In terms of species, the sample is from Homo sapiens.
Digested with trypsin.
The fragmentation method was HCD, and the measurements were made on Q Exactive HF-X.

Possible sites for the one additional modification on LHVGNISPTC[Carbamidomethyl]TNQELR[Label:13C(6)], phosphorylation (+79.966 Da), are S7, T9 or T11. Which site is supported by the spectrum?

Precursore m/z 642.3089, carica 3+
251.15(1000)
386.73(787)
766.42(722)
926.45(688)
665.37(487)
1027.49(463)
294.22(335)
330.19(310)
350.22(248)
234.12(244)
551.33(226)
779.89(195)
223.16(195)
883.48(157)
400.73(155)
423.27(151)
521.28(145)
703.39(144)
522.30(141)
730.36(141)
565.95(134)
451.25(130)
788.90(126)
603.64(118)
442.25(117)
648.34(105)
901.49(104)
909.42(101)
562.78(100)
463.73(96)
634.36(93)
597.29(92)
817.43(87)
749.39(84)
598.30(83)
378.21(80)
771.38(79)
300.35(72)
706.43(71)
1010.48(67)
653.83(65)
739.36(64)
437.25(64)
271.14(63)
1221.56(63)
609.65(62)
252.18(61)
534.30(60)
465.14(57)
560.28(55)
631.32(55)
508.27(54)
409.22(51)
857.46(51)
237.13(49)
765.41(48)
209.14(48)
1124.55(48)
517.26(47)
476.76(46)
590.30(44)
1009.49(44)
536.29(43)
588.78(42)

LHVGNIS[Phospho]PTC[Carbamidomethyl]TNQELR[Label:13C(6)], with S7 as the site. The ions y9++ at 562.78, y8+ at 1027.49 and y9+ at 1124.55 fit S7 and not T9. Judged by y6+ at 766.42, y7+ at 926.45 and y8+ at 1027.49, the fit is to S7 and not to T11.

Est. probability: 99%
Matched peaks: internal HV-CO (209.14) | a2+ (223.16) | internal HV (237.13) | b2+ (251.15) | internal VGN (271.14) | y2+ (294.22) | b3+ (350.22) | b8-H3PO4++ (400.73) | y3+ (423.27) | b9-H3PO4++ (451.25) | y7++ (463.73) | b5+ (521.28) | y4-NH3+ (534.30) | y4+ (551.33) | y9++ (562.78) | y10-H3PO4++ (597.29) | parent-H3PO4+++ (609.65) | b6+ (634.36) | y5-NH3+ (648.34) | y11-H3PO4++ (653.83) | y5+ (665.37) | b7-H3PO4+ (703.39) | y13-H3PO4++ (739.36) | y6-NH3+ (749.39) | y6+ (766.42) | y14-H3PO4++ (788.90) | b9-H3PO4+ (901.49) | y7-NH3+ (909.42) | y7+ (926.45) | y8-H2O+ (1009.49) | y8-NH3+ (1010.48) | y8+ (1027.49) | y9+ (1124.55)